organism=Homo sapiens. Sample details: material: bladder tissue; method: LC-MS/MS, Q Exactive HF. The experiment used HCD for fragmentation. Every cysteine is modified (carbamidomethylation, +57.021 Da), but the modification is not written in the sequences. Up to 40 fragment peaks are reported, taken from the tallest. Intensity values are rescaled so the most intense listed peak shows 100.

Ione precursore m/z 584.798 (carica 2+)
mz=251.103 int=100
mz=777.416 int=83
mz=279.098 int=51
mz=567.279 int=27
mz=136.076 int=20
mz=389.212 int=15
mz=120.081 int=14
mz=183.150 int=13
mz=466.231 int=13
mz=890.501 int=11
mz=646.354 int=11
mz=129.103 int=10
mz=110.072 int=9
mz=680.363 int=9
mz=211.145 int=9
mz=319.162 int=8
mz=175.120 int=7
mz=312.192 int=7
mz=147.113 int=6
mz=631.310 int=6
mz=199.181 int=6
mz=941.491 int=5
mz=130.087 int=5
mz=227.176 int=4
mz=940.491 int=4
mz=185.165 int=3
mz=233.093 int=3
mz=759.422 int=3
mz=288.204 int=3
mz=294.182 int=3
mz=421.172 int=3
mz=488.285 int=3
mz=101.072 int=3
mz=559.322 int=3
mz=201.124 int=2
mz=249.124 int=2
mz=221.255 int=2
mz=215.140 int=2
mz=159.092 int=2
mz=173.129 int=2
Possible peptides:
- N[Deamidated]YLPITFGDK, secure
Modifications: deamidation on N1
Monoisotopic mass: 1167.5812 Da
Explained intensity: 85%
Cleavages seen: 7 of 9
Source protein: Stalled ribosome sensor GCN1 (GCN1, Q92616)
Protein positions: 1761-1770
Organism: Homo sapiens
Order not shown by the fragments: N1-Y2, G8-D9
Marked peaks:
- y1 +K, 147.113
- y3 +GD, 319.162
- y4 +F, 466.231
- y5 +T, 567.279
- y6 +I, 680.363
- y7 +P, 777.416
- y7++, 389.212
- y8 +L, 890.501
- b2 +N[Deamidated]Y, 279.098
- y1-H2O, 129.103
- y1-NH3, 130.087
- a2, 251.103
- LP-CO internal, 183.150
- LP internal, 211.145
- IT internal, 215.140
- TF internal, 249.124
- PIT-H2O internal, 294.182
- PIT internal, 312.192
- TFGD internal, 421.172
- PITFGD internal, 631.310
- immonium F, 120.081
- immonium Y, 136.076